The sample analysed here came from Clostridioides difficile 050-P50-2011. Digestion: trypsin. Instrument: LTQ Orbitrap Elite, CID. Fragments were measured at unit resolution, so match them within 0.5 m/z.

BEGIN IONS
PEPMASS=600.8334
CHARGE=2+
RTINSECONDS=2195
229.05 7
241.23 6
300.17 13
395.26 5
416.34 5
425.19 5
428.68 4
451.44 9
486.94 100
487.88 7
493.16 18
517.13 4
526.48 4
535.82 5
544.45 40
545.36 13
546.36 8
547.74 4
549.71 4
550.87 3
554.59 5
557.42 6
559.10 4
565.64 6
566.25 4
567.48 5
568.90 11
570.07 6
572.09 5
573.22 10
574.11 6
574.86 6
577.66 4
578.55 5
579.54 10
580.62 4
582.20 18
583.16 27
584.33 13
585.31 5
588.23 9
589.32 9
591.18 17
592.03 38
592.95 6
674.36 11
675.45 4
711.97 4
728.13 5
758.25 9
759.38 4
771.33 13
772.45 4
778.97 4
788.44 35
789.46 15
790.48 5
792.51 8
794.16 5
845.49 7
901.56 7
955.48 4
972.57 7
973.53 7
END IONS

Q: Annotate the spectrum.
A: {"416.34": "y3+", "545.36": "y4+", "674.36": "y5+", "788.44": "y6+", "901.56": "y7+", "451.44": "y7++", "972.57": "y8+", "486.94": "y8++", "544.45": "y9++", "229.05": "b2+", "300.17": "b3+", "771.33": "y6-NH3+", "395.26": "b4-H2O+", "592.03": "p-H2O++", "675.45": "y5+ M+1", "772.45": "y6-NH3+ M+1", "789.46": "y6+ M+1"}

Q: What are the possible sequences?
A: IDALNEEIKR
Confidence: confident, 99%
Other possibilities: none

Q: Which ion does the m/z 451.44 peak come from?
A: For m/z 451.44, the assignment is y7++: the last 7 residues (LNEEIKR), charge 2+.

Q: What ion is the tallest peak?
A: m/z 486.94 is identified as y8++, representing the last 8 residues (ALNEEIKR), charge 2+.

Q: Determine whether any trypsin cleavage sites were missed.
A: Cleavage was missed after K9, for a total of 1.

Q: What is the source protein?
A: Chromosome partition protein Smc (smc, A0AB74R098), residues 789 to 798.